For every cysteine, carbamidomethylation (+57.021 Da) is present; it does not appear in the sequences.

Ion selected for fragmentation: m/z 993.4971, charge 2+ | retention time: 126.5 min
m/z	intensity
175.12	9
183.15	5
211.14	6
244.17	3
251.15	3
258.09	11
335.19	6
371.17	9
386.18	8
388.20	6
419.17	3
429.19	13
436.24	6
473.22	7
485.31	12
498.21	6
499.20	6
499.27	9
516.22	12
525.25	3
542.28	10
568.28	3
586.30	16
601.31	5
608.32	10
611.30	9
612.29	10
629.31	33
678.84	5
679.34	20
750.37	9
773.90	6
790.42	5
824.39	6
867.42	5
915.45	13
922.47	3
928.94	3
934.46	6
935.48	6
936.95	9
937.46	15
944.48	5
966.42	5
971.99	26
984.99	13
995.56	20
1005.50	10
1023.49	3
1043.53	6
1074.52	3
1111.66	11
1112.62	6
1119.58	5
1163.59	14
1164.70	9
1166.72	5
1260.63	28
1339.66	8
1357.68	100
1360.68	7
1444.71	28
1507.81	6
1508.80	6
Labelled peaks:
258.09,internal PC
335.19,y3
386.18,a3
436.24,y4
473.22,internal PCKS
525.25,b9++
542.28,b4
608.32,y6
611.30,b5-H2O
612.29,b5-NH3
629.31,b5
679.34,y13++
824.39,y8
915.45,y17++
984.99,precursor-NH3++
1163.59,y11
1260.63,y12
1339.66,y13-H2O
1357.68,y13
1444.71,y14
Call: (+43.01)-IPCKSPPPELTDTATSTK
Assignment confidence: probable, 95%
Mods: carbamylation on the N-terminus
Formula: C84H140N22O31S
Monoisotopic mass: 1984.9776 Da
Precursor mass error: +1.1 ppm
Matched intensity: 51%
Bonds covered: 10 of 17
Protein: Proliferation marker protein Ki-67 (MKI67, P46013)
Observed mass: 1984.980 Da
Order not shown by the fragments: P2-K4, P8-E9, T11-D12, T13-A14, S16-K18

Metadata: The material is from Homo sapiens. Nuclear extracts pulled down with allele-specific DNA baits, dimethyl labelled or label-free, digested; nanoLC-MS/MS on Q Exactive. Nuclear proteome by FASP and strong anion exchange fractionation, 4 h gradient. Enzyme used for proteolysis: trypsin. Acquired with HCD fragmentation.